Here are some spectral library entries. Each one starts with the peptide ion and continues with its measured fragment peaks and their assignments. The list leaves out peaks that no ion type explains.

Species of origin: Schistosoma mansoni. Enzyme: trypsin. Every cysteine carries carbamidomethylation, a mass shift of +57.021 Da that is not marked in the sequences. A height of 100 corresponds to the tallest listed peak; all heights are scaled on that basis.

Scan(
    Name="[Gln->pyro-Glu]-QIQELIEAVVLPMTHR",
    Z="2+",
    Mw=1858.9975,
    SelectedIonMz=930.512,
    peak_list=[(171.113, 3, "internal-AV"), (175.119, 23, "y1"), (197.129, 8, "a2"), (225.123, 6, "b2"), (240.098, 3, "internal-QE-H2O"), (243.132, 5, "internal-EL"), (258.107, 38, "internal-QE"), (353.182, 54, "b3"), (482.224, 100, "b4"), (595.311, 42, "b5"), (624.294, 8, "y5-NH3"), (641.314, 47, "y5"), (708.395, 7, "b6"), (754.406, 17, "y6"), (853.468, 21, "y7"), (952.536, 28, "y8"), (1023.570, 23, "y9"), (1135.604, 9, "y10-NH3"), (1152.620, 70, "y10"), (1265.709, 16, "y11")]
)
Estimated probability: 90%

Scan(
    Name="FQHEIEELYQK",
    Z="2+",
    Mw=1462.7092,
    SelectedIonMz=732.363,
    peak_list=[(101.071, 32, "imm Q"), (102.055, 15, "imm E"), (110.072, 95, "imm H"), (120.081, 99, "imm F"), (129.103, 74, "y1-H2O"), (130.087, 41, "y1-NH3"), (136.076, 100, "imm Y"), (147.113, 41, "y1"), (249.099, 21, "internal-HE-H2O"), (257.162, 25, "y2-H2O"), (258.146, 44, "y2-NH3"), (259.109, 22, "b2-NH3"), (267.110, 28, "internal-HE"), (275.172, 10, "y2"), (292.130, 18, "internal-YQ"), (372.178, 8, "internal-EIE"), (395.184, 9, "b3-H2O"), (413.193, 44, "b3"), (438.236, 26, "y3"), (542.237, 31, "b4"), (551.320, 24, "y4"), (655.322, 25, "b5"), (680.364, 27, "y5"), (784.363, 14, "b6"), (809.406, 19, "y6"), (885.412, 8, "a7"), (913.403, 48, "b7"), (922.489, 57, "y7"), (1026.487, 30, "b8"), (1051.526, 64, "y8"), (1188.588, 23, "y9")]
)
Estimated probability: 99%